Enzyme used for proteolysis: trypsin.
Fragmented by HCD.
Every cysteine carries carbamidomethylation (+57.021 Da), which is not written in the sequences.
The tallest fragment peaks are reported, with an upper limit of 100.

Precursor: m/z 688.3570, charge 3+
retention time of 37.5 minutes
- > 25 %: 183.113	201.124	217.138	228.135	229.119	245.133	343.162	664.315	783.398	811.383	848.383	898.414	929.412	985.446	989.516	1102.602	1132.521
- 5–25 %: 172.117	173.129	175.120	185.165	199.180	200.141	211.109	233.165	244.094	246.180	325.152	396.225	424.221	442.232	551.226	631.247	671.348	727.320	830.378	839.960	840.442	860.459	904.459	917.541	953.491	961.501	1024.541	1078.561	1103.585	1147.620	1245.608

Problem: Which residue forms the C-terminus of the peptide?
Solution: Lysine (K).

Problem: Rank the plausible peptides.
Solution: EVNVENYLLECNNIIVK (high, 99%)

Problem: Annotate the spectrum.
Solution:
246.180  y(2)
860.459  y(7)
989.516  y(8)
1102.602  y(9)
229.119  b(2)
343.162  b(3)
442.232  b(4)
848.383  b(7)
211.109  b(2)-H2O
325.152  b(3)-H2O
424.221  b(4)-H2O
830.378  b(7)-H2O
201.124  a(2)
Further peaks fit a co-eluting peptide: MLFSSFLESCR (2+, m/z 688.82): y(1) 175.120, b(2) 245.133, y(4) 551.226, y(5) 664.315, y(6) 811.383, y(7) 898.414, y(8) 985.446, y(9) 1132.521